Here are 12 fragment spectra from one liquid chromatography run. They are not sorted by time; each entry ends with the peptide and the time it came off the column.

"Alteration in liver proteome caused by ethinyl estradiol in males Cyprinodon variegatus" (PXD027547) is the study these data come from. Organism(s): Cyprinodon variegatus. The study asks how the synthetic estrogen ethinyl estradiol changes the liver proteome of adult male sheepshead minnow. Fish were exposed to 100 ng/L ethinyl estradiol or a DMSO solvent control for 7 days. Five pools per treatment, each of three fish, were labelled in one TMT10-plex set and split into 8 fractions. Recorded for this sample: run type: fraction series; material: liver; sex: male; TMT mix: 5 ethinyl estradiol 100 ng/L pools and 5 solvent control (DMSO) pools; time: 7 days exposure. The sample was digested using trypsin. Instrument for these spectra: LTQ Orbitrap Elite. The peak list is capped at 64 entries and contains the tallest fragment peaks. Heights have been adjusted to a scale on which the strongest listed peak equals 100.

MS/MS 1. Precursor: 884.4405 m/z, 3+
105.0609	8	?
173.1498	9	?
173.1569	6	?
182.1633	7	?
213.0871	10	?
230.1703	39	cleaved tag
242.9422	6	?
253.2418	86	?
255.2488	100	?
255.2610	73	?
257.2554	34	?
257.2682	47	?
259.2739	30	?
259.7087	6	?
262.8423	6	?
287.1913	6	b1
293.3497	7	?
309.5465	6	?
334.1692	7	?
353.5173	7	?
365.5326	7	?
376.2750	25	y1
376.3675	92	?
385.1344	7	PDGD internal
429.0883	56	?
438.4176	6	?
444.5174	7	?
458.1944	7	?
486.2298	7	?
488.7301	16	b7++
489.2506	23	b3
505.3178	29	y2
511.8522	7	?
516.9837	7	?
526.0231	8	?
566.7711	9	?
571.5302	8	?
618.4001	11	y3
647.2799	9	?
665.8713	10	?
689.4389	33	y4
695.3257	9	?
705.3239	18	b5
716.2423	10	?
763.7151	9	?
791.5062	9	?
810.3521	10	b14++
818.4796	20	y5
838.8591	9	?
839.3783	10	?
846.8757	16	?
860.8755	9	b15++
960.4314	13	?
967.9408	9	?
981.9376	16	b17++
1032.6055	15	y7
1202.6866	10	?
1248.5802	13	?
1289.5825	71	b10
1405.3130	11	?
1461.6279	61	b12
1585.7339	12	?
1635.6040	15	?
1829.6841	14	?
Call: (+229.16)-GSDTDRDTPDGDSATIEALEK(+229.16) - very high, 99%
RT (min): 100.6

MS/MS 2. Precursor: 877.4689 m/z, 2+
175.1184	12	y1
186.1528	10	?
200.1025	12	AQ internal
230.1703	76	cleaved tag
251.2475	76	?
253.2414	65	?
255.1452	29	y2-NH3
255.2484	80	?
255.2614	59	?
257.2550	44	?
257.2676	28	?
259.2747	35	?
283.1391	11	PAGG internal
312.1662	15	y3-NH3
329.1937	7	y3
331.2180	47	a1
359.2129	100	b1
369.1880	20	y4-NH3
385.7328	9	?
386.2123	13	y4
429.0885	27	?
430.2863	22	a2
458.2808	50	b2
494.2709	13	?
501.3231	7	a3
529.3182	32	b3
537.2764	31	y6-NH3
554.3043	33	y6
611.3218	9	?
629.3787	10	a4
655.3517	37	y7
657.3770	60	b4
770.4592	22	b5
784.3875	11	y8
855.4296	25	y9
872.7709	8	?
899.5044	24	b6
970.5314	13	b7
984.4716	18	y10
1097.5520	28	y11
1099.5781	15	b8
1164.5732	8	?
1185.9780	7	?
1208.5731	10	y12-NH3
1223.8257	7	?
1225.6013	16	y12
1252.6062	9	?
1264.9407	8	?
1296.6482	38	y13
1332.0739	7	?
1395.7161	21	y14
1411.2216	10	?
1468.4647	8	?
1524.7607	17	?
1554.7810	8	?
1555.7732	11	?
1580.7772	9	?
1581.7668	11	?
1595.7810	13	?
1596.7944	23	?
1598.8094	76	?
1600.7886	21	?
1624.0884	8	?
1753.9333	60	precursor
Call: (+229.16)-EVAQLEAETPAGGPR - very high, 99%
RT (min): 93.0

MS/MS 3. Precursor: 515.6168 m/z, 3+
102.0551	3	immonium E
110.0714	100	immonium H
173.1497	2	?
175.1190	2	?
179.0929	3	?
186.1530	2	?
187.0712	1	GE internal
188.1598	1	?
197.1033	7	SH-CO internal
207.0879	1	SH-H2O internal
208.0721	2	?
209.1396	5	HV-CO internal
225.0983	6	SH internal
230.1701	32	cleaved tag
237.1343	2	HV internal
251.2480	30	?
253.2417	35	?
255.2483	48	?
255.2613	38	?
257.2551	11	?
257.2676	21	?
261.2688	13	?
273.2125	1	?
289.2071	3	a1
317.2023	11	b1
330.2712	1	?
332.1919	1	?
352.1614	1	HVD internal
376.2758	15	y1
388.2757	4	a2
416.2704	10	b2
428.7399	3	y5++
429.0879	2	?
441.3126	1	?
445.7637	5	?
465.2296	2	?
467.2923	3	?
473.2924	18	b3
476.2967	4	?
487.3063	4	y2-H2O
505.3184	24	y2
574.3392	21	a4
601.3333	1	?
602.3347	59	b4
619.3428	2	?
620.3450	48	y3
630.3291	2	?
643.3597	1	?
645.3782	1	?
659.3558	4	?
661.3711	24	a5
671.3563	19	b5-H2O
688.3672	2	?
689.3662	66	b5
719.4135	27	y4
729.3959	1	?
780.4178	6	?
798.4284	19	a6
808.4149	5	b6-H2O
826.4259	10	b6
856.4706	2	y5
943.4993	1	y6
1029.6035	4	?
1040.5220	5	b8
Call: (+229.16)-SVGESHVDEK(+229.16) - very high, 99%
RT (min): 49.3

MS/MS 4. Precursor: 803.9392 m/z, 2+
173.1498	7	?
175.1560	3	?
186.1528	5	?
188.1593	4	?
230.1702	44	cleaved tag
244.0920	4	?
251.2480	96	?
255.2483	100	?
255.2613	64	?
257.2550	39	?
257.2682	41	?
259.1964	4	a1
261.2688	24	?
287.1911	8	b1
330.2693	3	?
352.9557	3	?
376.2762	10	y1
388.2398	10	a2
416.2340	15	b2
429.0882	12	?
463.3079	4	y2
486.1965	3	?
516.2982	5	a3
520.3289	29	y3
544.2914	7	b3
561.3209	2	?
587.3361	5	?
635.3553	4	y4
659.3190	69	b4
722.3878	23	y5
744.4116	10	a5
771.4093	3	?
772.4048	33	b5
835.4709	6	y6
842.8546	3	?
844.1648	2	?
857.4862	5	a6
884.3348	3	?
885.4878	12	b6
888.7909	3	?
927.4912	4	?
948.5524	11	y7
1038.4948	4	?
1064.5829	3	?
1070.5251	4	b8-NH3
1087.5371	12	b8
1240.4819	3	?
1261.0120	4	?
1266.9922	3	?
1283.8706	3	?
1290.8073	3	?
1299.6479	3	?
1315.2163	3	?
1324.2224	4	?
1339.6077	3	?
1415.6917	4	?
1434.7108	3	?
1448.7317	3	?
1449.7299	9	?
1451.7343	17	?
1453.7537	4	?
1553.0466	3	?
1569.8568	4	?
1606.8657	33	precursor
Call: (+229.16)-GEQDLISDGSK(+229.16) - very high, 99%
RT (min): 87.4

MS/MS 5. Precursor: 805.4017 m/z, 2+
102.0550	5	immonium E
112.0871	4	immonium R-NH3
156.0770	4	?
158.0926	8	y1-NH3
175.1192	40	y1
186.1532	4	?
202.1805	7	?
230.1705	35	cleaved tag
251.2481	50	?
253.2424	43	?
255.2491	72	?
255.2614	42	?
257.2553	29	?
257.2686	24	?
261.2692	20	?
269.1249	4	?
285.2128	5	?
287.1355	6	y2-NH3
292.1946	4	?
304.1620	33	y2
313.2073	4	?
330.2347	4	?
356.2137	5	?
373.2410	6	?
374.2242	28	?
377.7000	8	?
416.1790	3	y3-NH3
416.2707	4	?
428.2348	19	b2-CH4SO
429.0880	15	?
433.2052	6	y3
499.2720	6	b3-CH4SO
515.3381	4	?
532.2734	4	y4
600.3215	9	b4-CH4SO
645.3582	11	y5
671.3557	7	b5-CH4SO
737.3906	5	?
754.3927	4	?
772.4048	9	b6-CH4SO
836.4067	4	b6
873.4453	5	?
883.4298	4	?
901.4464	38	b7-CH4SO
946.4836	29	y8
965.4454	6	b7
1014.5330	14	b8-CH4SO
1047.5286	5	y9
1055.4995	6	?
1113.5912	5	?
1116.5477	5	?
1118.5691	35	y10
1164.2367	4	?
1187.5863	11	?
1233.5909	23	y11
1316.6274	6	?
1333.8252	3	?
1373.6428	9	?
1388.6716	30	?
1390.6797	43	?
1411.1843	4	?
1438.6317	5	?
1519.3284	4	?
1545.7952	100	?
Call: (+229.16)-M(+15.99)DATATELVEER - very high, 99%
RT (min): 87.0

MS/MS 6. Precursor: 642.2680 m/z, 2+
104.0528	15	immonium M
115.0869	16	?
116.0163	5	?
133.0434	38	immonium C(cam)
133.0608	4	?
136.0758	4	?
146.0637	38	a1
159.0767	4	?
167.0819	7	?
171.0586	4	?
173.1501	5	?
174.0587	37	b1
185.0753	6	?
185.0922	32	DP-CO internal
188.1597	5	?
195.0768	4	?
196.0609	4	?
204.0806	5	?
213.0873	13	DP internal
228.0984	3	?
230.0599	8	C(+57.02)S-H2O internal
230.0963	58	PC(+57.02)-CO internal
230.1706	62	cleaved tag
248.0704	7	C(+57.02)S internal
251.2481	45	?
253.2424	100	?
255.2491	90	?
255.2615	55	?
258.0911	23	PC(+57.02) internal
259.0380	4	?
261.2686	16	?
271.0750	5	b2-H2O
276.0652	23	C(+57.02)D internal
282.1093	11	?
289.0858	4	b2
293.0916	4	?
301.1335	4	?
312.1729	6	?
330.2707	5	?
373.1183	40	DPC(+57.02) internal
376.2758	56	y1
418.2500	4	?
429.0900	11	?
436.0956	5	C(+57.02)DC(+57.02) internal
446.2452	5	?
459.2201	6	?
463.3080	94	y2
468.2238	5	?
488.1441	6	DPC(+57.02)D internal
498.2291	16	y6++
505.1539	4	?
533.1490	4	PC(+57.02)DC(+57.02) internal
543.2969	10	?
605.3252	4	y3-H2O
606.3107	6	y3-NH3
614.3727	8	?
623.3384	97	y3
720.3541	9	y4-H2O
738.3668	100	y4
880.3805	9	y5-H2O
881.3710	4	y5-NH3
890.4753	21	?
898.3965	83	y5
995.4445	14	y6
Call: (+42.01)-MDPC(+57.02)DC(+57.02)SK(+229.16) - very high, 99%
RT (min): 85.4

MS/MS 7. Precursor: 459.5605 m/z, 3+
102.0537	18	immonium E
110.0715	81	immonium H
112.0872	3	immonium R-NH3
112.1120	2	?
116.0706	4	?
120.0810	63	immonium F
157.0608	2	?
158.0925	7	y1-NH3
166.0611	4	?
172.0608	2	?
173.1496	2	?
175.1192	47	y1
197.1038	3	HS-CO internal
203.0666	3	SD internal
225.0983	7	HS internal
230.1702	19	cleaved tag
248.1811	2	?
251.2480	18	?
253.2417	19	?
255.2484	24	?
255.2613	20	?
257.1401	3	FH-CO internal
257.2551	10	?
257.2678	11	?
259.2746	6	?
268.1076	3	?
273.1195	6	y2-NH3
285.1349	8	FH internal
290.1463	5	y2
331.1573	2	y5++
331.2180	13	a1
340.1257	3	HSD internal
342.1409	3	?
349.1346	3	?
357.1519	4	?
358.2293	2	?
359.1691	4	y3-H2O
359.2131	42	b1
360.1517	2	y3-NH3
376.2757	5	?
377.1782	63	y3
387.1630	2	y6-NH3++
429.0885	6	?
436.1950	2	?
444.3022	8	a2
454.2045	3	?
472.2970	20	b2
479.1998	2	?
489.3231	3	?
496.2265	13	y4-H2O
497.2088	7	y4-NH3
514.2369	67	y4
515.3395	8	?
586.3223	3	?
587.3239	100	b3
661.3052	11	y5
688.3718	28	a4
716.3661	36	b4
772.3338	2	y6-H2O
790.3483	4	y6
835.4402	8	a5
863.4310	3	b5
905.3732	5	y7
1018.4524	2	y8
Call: (+229.16)-ELDEFHSDR - very high, 99%
RT (min): 66.9

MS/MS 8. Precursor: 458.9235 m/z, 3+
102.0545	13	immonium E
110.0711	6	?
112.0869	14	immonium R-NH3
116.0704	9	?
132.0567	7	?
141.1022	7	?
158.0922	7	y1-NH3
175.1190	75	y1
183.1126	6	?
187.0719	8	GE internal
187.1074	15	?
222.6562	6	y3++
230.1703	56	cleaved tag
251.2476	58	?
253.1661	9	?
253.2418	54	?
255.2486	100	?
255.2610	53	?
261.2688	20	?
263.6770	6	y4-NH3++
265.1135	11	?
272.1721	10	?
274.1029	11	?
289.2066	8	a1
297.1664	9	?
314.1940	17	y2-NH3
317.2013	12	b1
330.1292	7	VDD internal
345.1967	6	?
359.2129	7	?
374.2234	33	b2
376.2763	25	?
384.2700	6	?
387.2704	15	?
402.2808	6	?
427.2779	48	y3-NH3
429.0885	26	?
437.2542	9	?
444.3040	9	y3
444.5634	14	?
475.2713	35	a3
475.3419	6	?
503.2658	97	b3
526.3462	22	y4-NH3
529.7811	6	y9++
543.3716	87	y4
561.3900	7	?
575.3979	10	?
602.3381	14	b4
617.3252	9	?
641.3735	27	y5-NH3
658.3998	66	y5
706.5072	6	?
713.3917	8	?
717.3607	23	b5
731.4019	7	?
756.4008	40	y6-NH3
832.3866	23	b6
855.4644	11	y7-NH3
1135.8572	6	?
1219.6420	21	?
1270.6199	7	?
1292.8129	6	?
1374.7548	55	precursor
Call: (+229.16)-SGEVDDVLRR - very high, 99%
RT (min): 70.7

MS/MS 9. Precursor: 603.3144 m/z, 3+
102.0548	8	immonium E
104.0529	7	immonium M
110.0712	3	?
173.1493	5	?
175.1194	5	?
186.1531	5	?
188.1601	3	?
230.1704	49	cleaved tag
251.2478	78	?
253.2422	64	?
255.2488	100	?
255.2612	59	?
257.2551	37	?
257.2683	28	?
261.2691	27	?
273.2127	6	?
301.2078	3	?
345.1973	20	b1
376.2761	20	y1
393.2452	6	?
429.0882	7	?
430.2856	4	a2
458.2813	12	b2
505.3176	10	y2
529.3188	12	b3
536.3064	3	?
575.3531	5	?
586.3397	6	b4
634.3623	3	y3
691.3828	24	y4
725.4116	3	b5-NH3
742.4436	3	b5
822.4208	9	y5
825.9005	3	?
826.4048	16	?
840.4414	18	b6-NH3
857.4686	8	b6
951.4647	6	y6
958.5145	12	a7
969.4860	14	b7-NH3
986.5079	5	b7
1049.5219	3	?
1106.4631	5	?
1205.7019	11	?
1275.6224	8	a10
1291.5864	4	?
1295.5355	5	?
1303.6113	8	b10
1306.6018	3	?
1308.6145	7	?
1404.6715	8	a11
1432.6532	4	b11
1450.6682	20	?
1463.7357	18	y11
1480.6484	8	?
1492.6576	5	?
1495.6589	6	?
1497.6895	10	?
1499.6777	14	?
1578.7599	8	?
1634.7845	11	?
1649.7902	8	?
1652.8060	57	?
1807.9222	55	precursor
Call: (+229.16)-DLAGRDEMGEEK(+229.16) - very high, 99%
RT (min): 71.1

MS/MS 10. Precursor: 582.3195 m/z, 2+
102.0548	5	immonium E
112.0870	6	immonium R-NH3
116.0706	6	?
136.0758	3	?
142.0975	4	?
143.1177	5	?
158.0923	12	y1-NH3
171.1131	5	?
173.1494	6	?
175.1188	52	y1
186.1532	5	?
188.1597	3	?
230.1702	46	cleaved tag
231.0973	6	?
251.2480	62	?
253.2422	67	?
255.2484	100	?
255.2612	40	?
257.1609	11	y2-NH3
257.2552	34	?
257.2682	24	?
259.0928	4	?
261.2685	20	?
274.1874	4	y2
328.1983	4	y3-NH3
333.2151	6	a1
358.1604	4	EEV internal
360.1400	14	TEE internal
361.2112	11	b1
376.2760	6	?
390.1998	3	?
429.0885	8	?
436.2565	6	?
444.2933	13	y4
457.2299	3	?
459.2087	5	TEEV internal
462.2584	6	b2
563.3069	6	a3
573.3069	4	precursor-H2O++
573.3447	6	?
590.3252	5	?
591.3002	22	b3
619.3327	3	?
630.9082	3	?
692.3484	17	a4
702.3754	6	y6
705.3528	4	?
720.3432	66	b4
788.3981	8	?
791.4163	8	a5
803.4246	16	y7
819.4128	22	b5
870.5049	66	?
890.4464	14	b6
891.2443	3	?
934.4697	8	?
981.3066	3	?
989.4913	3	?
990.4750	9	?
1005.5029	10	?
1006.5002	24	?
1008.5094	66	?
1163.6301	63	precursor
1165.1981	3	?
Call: (+229.16)-MTEEVAVR - very high, 99%
RT (min): 72.4

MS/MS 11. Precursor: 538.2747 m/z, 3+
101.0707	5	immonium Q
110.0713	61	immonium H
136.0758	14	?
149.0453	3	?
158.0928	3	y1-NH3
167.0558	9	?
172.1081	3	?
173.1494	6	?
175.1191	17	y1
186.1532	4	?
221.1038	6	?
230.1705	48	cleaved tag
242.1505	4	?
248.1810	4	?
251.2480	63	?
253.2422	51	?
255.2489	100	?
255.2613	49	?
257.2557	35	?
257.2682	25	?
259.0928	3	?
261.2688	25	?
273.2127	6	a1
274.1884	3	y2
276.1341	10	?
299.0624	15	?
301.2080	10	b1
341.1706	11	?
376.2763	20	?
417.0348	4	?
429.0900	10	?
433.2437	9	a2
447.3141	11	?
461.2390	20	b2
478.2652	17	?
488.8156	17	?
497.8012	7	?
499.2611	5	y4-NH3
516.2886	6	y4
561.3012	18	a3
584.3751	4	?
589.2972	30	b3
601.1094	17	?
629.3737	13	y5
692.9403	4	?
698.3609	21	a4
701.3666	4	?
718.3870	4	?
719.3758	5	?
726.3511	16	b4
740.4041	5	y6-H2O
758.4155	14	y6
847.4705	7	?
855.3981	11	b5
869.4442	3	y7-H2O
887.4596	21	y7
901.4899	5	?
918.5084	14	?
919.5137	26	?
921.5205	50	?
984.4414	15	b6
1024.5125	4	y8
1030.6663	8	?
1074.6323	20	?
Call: (+229.16)-AC(+57.02)QHEELQNVR - very high, 99%
RT (min): 44.4

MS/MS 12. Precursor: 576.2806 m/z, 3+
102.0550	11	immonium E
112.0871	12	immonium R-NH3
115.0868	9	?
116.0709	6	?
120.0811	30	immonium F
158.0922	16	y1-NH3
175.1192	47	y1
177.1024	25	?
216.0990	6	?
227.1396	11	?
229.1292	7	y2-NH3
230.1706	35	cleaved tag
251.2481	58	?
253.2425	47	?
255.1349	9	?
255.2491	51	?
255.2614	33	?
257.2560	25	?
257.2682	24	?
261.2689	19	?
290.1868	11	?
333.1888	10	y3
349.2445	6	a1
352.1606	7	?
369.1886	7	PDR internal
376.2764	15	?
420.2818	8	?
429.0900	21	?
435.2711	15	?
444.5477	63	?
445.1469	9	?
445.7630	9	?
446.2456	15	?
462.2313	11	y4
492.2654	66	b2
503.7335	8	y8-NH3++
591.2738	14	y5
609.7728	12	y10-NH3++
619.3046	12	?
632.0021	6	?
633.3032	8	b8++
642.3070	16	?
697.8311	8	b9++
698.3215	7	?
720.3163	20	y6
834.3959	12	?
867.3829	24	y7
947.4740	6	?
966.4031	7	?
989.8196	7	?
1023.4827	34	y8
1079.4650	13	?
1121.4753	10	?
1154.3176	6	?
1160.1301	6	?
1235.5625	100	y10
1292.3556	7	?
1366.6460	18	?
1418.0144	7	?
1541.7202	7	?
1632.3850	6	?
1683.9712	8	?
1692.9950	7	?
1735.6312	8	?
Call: (+229.16)-FDPDRFEEESAR - very high, 99%
RT (min): 94.1